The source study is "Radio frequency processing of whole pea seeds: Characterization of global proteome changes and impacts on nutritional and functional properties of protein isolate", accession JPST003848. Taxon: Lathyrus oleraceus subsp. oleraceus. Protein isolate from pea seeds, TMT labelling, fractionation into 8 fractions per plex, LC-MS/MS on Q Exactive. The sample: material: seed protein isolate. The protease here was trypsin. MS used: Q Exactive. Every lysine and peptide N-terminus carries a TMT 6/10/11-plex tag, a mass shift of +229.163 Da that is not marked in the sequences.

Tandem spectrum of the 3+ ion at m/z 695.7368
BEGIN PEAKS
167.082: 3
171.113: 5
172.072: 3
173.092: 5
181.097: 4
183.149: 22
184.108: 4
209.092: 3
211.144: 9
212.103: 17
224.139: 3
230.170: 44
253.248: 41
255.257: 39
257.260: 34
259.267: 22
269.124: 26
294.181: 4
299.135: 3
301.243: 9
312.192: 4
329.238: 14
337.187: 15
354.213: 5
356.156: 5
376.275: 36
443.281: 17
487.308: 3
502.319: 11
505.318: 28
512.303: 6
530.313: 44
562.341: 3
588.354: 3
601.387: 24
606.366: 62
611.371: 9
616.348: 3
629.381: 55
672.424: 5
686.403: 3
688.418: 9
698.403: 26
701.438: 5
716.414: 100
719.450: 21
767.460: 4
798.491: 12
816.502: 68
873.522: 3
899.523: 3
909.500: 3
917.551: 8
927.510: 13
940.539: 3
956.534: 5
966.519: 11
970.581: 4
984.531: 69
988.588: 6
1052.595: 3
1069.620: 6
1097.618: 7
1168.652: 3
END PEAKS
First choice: VNSVSPNGLATPLTEK [confident]
Modifications: only the fixed ones
Theoretical neutral mass: 2084.1883 Da
Bond coverage: 14 of 15
Neutral mass: 2084.189 Da
Order not fixed by the main ion series: P6-N7
Fragment ions: int(GL) 171.113; int(NG) 172.072; int(AT) 173.092; int(PL-CO) 183.149; int(PN-CO) 184.108; int(PL) 211.144; int(PN) 212.103; intact tag 230.170; int(PNG) 269.124; int(TPL-H2O) 294.181; int(SPN) 299.135; a1 301.243; int(TPL) 312.192; b1 329.238; int(SPNG) 356.156; y1 376.275; b2 443.281; y2-H2O 487.308; a3 502.319; y2 505.318; b3-H2O 512.303; b3 530.313; y3-H2O 588.354; a4 601.387; y3 606.366; b4-H2O 611.371; b4 629.381; a5 688.418; b5-H2O 698.403; y4-H2O 701.438; b5 716.414; y4 719.450; y5-H2O 798.491; y5 816.502; b7-H2O 909.500; y6 917.551; b7 927.510; a8 956.534; b8-H2O 966.519; y7-H2O 970.581; b8 984.531; y7 988.588; a9 1069.620; b9 1097.618; b10 1168.652